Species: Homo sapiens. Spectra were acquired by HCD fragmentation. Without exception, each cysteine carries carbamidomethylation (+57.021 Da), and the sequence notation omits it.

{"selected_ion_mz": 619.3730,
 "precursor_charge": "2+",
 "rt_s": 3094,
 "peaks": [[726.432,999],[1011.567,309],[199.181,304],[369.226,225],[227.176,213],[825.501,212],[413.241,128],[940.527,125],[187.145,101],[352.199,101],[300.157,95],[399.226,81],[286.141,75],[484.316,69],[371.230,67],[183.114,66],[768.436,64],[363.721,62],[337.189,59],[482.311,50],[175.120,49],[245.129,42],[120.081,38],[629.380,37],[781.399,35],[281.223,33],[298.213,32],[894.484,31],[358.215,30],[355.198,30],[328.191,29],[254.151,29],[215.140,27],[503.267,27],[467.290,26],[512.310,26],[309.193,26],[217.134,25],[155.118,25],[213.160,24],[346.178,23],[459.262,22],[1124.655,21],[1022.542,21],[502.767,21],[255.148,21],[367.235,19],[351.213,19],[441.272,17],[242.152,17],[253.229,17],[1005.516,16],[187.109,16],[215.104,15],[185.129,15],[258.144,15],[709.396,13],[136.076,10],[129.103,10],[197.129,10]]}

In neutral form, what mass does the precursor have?
1236.731 Da; that is (m/z − 1.00728) times 2.

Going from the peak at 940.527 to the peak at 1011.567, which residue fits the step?
The gap amounts to 71.040; the matching residue is alanine (A) at residue mass 71.037.

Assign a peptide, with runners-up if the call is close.
LLADVPFLPPR
Estimated confidence: 0.99

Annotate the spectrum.
imm F: 120.081
y1: 175.120
int. LA: 185.129
int. DV-CO: 187.109
int. VP: 197.129
a2: 199.181
int. DV: 215.104
int. PF-CO: 217.134
b2: 227.176
int. PF: 245.129
y2-NH3: 255.148
int. ADV: 286.141
b3: 298.213
int. LAD: 300.157
y3-H2O: 351.213
y3-NH3: 352.199
int. PFL: 358.215
y6(2+): 363.721
y3: 369.226
int. LADV: 399.226
b4: 413.241
y4: 482.311
a5: 484.316
b5: 512.310
y5: 629.380
y6: 726.432
y7: 825.501
y8: 940.527
y9: 1011.567
y10: 1124.655

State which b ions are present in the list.
b2, b3, b4 and b5.